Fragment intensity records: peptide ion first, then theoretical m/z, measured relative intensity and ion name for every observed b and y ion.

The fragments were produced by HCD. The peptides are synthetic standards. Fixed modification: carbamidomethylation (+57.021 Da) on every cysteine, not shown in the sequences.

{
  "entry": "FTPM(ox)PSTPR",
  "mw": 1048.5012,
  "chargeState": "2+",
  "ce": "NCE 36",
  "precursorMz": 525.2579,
  "mzs": [175.1190, 249.1234, 272.1717, 279.1557, 352.6734, 373.2194, 401.1998, 460.2514, 557.3042, 704.3396, 801.3923],
  "intensities": [2, 4, 4, 5, 5, 1, 15, 4, 100, 8, 13],
  "annotation": ["y(1)", "b(2)", "y(2)", "y(5)^2", "y(6)^2", "y(3)", "y(7)^2", "y(4)", "y(5)", "y(6)", "y(7)"]
}

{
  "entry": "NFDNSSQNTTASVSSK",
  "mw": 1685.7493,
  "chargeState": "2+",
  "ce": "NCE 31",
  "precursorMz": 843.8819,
  "mzs": [147.1128, 234.1448, 262.1186, 321.1768, 377.1456, 420.2453, 491.1885, 507.2773, 578.2205, 578.3144, 665.2526, 679.3621, 780.4098, 793.3111, 894.4527, 1022.5113, 1109.5433, 1196.5753, 1310.6183, 1425.6453],
  "intensities": [18, 22, 55, 100, 35, 26, 6, 62, 10, 33, 3, 34, 32, 3, 50, 15, 37, 25, 17, 21],
  "annotation": ["y(1)", "y(2)", "b(2)", "y(3)", "b(3)", "y(4)", "b(4)", "y(5)", "b(5)", "y(6)", "b(6)", "y(7)", "y(8)", "b(7)", "y(9)", "y(10)", "y(11)", "y(12)", "y(13)", "y(14)"]
}

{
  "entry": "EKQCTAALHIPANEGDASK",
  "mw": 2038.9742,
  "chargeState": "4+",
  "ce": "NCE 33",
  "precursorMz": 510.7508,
  "mzs": [147.1128, 234.1448, 258.1448, 305.1819, 386.2034, 420.2089, 444.7065, 465.2405, 477.2303, 501.2485, 520.2531, 546.2341, 569.7780, 576.7952, 606.2729, 625.3215, 626.3200, 660.8401, 661.8386, 697.3572, 717.8616, 720.3159, 791.3530, 888.4058, 902.4400, 1001.4898, 1039.4989, 1152.5830],
  "intensities": [27, 38, 5, 49, 9, 29, 15, 2, 100, 4, 48, 2, 2, 26, 35, 5, 4, 14, 7, 2, 9, 19, 7, 42, 12, 6, 8, 13],
  "annotation": ["y(1)", "y(2)", "b(2)", "y(3)", "b(3)", "y(4)", "y(9)^2", "y(14)^3", "y(5)", "y(10)^2", "b(9)^2", "b(4)", "y(11)^2", "b(10)^2", "y(6)", "b(11)^2", "y(12)^2", "b(12)^2", "y(13)^2", "y(14)^2", "b(13)^2", "y(7)", "y(8)", "y(9)", "b(8)", "y(10)", "b(9)", "b(10)"]
}

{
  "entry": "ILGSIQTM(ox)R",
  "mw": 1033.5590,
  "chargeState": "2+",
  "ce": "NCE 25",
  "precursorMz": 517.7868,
  "mzs": [175.1190, 227.1754, 284.1969, 322.1544, 332.6760, 371.2289, 376.1920, 404.7027, 423.2020, 461.2448, 484.3130, 551.2606, 664.3447, 751.3767, 808.3982, 921.4822],
  "intensities": [2, 54, 7, 2, 2, 7, 1, 7, 8, 27, 2, 18, 9, 7, 100, 11],
  "annotation": ["y(1)", "b(2)", "b(3)", "y(2)", "y(5)^2", "b(4)", "y(6)^2", "y(7)^2", "y(3)", "y(8)^2", "b(5)", "y(4)", "y(5)", "y(6)", "y(7)", "y(8)"]
}

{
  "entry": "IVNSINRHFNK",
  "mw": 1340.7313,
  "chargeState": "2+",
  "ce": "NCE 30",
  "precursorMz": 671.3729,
  "mzs": [147.1128, 213.1598, 261.1557, 327.2027, 408.2242, 414.2347, 467.7645, 508.2752, 541.2987, 545.2831, 565.2967, 598.3202, 614.8309, 815.4271, 928.5112, 934.5217, 1015.5432, 1081.5901, 1129.5861],
  "intensities": [8, 48, 55, 10, 29, 7, 18, 7, 9, 6, 84, 70, 50, 36, 17, 32, 31, 38, 100],
  "annotation": ["y(1)", "b(2)", "y(2)", "b(3)", "y(3)", "b(4)", "b(8)^2", "y(8)^2", "b(9)^2", "y(4)", "y(9)^2", "b(10)^2", "y(10)^2", "y(6)", "y(7)", "b(8)", "y(8)", "b(9)", "y(9)"]
}

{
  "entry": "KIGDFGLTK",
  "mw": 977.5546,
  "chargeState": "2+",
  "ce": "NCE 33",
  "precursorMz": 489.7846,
  "mzs": [147.1128, 242.1863, 248.1605, 299.2078, 361.2445, 414.2347, 418.2660, 561.3031, 565.3344, 618.3246, 680.3614, 731.4086, 737.3828, 832.4564, 850.4669],
  "intensities": [21, 7, 34, 1, 8, 5, 11, 1, 36, 8, 4, 11, 100, 9, 62],
  "annotation": ["y(1)", "b(2)", "y(2)", "b(3)", "y(3)", "b(4)", "y(4)", "b(5)", "y(5)", "b(6)", "y(6)", "b(7)", "y(7)", "b(8)", "y(8)"]
}

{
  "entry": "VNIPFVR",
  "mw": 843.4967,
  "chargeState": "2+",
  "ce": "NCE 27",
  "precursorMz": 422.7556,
  "mzs": [175.1190, 214.1186, 259.6579, 316.2000, 327.2027, 421.2558, 518.3085, 631.3926, 745.4355],
  "intensities": [4, 66, 6, 1, 4, 7, 100, 20, 13],
  "annotation": ["y(1)", "b(2)", "y(4)^2", "y(5)^2", "b(3)", "y(3)", "y(4)", "y(5)", "y(6)"]
}

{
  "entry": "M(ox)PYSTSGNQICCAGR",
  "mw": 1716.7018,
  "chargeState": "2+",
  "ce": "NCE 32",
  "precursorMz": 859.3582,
  "mzs": [175.1190, 232.1404, 245.0954, 303.1775, 408.1588, 463.2082, 495.1908, 612.2664, 623.2388, 736.3229, 737.3141, 785.8405, 864.3815, 978.4244, 1035.4458, 1122.4779, 1223.5255, 1310.5576, 1473.6210, 1570.6737],
  "intensities": [6, 13, 28, 10, 34, 18, 6, 2, 51, 31, 9, 13, 20, 16, 51, 67, 47, 100, 27, 9],
  "annotation": ["y(1)", "y(2)", "b(2)", "y(3)", "b(3)", "y(4)", "b(4)", "y(11)^2", "y(5)", "y(6)", "y(13)^2", "y(14)^2", "y(7)", "y(8)", "y(9)", "y(10)", "y(11)", "y(12)", "y(13)", "y(14)"]
}